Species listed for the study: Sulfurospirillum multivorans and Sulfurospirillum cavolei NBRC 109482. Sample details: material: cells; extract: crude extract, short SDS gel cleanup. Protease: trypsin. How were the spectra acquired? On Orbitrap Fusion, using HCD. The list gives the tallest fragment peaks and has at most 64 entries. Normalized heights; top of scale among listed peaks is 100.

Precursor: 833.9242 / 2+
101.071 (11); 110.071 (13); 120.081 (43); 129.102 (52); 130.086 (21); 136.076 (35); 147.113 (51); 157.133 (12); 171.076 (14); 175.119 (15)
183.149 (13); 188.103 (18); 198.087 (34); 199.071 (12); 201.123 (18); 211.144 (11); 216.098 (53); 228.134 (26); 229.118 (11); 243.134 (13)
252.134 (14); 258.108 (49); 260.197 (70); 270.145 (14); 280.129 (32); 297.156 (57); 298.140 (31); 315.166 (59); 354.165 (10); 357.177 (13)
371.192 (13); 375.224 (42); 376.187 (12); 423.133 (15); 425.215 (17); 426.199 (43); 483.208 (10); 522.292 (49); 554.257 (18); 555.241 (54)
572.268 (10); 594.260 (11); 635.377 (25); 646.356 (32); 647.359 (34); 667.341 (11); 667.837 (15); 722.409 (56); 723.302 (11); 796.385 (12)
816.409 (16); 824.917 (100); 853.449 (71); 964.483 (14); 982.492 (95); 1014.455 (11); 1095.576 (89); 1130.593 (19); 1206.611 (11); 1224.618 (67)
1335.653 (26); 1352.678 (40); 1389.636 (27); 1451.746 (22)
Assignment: QSVQELEMSLFDIK - 99%
Modifications: none | Theoretical neutral mass: 1665.8284 Da | Explained intensity: 83% | Backbone bonds with an ion: 12 of 13 | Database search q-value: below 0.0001 | Protein's organism: Sulfurospirillum multivorans | Measured neutral mass: 1665.834 Da | Residues the ladder does not order: Q1-S2
Peak annotations: 824.917 = prec-H2O^2 | 982.492 = y8 | 1095.576 = y9 | 853.449 = y7 | 260.197 = y2 | 1224.618 = y10 | 315.166 = b3 | 297.156 = b3-H2O | 722.409 = y6 | 555.241 = b5-NH3 | 216.098 = b2 | 129.102 = y1-H2O | 147.113 = y1 | 258.108 = internal QE | 522.292 = y4 | 426.199 = b4-NH3 | 120.081 = imm. F | 375.224 = y3 | 1352.678 = y11 | 198.087 = b2-H2O | 298.140 = b3-NH3 | 1389.636 = b12-H2O | 1335.653 = y11-NH3 | 228.134 = internal VQ | 635.377 = y5 | 1451.746 = y12 | 130.086 = y1-NH3 | 188.103 = a2 | 201.123 = internal SL | 554.257 = b5-H2O | 425.215 = b4-H2O | 667.837 = y11-H2O^2 | 964.483 = y8-H2O | 371.192 = internal QEL | 243.134 = internal EL | 357.177 = internal VQE | 376.187 = internal LFD | 796.385 = b7-H2O | 199.071 = b2-NH3 | 101.071 = a1 | 667.341 = b6-H2O | 1014.455 = b9-H2O | 1206.611 = y10-H2O | 229.118 = internal DI | 572.268 = b5